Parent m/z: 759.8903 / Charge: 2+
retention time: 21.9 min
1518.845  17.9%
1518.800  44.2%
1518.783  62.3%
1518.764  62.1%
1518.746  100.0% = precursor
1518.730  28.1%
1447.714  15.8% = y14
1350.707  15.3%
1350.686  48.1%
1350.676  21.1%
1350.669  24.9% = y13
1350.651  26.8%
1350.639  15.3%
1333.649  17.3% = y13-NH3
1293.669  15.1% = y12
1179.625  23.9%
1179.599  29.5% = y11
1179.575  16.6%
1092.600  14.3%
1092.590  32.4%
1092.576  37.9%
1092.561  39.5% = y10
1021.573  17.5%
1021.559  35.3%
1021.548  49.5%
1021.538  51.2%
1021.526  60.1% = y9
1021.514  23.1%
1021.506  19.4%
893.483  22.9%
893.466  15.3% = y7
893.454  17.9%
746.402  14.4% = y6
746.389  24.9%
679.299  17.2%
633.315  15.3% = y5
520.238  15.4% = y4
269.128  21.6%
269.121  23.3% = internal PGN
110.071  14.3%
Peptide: APGNSAGAFLIRESE - 99%
Molecular formula: C65H103N19O23 | Share of listed intensity explained: 33% | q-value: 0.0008 | Protein match: Tyrosine-protein kinase Lyn (LYN, P07948) | Position in protein: 145-159 | Organism: Homo sapiens

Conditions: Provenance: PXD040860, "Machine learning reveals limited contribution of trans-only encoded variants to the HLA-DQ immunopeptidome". The biological material was derived from Homo sapiens. Sample details: run type: fraction series; strain: IHW09100; material: HLA-homozygous B lymphoblastoid cells; medium: RPMI with 15% fetal bovine serum and sodium pyruvate; extract: HLA-DQ-bound peptides (SPVL3 antibody affinity eluate); fraction: RP-HPLC fraction 21. The spectra come from peptides that were not subjected to protease digestion. Data acquired on TripleTOF 5600.